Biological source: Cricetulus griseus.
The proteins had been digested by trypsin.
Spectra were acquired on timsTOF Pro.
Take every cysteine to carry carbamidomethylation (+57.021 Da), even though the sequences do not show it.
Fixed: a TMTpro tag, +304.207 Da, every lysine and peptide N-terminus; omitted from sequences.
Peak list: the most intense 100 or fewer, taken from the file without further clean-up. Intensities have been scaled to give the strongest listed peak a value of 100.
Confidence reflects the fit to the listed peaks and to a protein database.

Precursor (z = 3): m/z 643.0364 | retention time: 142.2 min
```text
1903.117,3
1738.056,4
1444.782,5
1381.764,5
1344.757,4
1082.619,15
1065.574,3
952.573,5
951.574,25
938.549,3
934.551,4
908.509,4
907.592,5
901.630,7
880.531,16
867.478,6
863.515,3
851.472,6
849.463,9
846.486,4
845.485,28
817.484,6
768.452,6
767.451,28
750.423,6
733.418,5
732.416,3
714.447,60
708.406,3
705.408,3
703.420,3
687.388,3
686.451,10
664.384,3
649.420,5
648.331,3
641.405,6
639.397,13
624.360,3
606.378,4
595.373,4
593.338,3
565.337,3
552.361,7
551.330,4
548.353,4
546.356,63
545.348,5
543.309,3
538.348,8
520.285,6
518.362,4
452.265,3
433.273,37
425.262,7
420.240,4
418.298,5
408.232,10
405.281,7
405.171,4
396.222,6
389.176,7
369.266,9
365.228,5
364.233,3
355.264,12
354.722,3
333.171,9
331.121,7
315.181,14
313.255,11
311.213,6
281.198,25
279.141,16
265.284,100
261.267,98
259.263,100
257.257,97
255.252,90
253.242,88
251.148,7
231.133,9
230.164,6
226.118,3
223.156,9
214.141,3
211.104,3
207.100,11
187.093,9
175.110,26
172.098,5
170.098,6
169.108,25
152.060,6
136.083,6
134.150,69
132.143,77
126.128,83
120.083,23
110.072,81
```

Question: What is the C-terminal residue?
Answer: R, arginine.

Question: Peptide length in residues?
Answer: Length: 14 residues.

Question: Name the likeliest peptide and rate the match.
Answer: QLPAMMALQTLHLR
Certainty: very high

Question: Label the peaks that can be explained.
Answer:
110.072 H immonium
126.128 tag reporter
132.143 tag reporter
134.150 tag reporter
364.233 internal LHL
405.281 a1
408.232 y3-17
425.262 y3
433.273 b1
518.362 a2
538.348 y4
546.356 b2
639.397 y5
686.451 a4
714.447 b4
750.423 y6-17
767.451 y6
768.452 y6+i
845.485 b5
846.486 b5+i
863.515 y7-17
880.531 y7
934.551 y8-17
951.574 y8
952.573 y8+i
1065.574 y9-17
1082.619 y9
1381.764 y12

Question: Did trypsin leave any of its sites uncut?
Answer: No site was missed.

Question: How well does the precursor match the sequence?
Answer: The calculated value is m/z 643.0362, and the resulting error is +0.3 ppm.

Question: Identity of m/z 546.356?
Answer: At m/z 546.356: b2, corresponding to the first 2 residues (QL), charge 1+.

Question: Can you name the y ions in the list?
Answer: y3, y4, y5, y6, y7, y8, y9 and y12.